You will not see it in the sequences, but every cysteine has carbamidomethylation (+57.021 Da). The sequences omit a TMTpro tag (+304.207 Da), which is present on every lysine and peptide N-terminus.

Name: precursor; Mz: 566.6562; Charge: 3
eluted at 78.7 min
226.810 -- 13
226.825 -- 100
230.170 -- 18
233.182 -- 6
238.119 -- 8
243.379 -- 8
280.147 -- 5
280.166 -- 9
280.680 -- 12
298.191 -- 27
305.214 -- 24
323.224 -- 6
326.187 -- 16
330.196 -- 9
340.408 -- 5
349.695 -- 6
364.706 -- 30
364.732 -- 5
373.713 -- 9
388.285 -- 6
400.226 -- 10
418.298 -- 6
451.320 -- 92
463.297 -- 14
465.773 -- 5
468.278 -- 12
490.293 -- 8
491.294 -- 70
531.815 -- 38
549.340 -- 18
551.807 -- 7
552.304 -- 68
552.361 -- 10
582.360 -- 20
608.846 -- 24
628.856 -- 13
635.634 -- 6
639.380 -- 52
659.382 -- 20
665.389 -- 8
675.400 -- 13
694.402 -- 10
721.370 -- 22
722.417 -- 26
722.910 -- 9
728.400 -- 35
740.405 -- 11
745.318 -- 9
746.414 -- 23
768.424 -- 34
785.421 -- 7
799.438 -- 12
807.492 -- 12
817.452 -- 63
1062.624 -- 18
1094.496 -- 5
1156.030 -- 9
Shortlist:
1. WPASAIEGMK	99%
Elemental formula: C65[13C]14H126N14[15N]4O20S | Calculated monoisotopic mass: 1696.9468 Da | Precursor mass error: +0.0 ppm | Backbone bonds with an ion: 8 of 9
Annotation:
| m/z | ion |
|---|---|
| 451.320 | y1 |
| 582.360 | y2 |
| 639.380 | y3 |
| 768.424 | y4 |
| 491.294 | b1 |
| 659.382 | b3 |
| 746.414 | b4 |
| 817.452 | b5 |
| 728.400 | b4-H2O |
| 799.438 | b5-H2O |
| 463.297 | a1 |
| 305.214 | whole tag |

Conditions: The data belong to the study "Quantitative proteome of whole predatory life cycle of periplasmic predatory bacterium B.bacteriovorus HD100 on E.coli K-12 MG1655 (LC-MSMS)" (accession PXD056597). The sample originates from Bdellovibrio bacteriovorus HD100. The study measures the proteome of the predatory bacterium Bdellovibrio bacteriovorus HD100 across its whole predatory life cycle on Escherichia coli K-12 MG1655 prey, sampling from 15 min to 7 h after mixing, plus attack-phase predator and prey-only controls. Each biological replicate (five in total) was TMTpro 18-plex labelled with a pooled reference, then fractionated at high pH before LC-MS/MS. Sample details: strain: HD100 and K-12 MG1655; material: cell pellet; genotype: wild type; medium: Ca/HEPES buffer. The peptides come from proteins digested with trypsin. What were the spectra measured on? Orbitrap Fusion Lumos.